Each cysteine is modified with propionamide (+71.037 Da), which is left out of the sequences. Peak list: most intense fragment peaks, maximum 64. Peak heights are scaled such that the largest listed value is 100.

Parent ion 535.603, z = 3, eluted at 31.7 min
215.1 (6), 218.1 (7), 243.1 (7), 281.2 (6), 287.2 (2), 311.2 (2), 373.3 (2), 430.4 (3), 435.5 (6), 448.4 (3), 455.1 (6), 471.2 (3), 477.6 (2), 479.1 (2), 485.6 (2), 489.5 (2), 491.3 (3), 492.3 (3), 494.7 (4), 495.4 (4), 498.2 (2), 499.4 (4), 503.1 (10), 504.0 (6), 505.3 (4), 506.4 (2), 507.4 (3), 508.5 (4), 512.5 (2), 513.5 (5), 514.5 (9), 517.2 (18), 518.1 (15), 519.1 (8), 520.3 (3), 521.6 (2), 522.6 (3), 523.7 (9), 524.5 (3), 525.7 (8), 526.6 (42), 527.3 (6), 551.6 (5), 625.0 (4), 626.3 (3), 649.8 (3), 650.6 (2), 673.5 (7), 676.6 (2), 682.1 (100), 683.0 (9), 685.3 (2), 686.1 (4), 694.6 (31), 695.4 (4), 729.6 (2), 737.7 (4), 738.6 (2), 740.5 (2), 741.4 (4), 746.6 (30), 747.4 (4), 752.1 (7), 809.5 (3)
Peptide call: IENM[+15.9949]IENGKINDAK
P(correct): 99%
Other contenders: none close
Elemental formula: C66H113N19O25S; Monoisotopic mass: 1603.7876 Da; Matched intensity: 40%; Bond coverage: 4 of 13; Precursor neutral mass: 1603.787 Da; Order not shown by the fragments: N3-K9, I10-D12, A13-K14
Matched peaks: y2 (218.1), y12 2+ (682.1), y13 2+ (746.6), b2 (243.1), b9 2+ (523.7), b12 2+ (694.6), b9-H2O 2+ (514.5)

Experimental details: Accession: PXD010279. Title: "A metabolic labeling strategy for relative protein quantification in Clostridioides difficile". The material is from Clostridioides difficile 630. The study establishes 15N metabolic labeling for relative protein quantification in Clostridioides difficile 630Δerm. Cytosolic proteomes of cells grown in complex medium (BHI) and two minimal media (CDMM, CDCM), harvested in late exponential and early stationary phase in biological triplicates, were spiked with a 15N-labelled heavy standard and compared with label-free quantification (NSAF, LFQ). Experimental condition: strain: 630Δerm; material: cells; extract: cytosolic protein fraction; medium: brain heart infusion (BHI) complex medium; time: late exponential phase; internal standard: 15N-labelled cells grown on 15N-CDCM. The protein sample was treated with trypsin for digestion. Which instrument and fragmentation? LTQ Orbitrap Velos and CID. Low-resolution MS/MS; allow 0.5 m/z on fragment masses.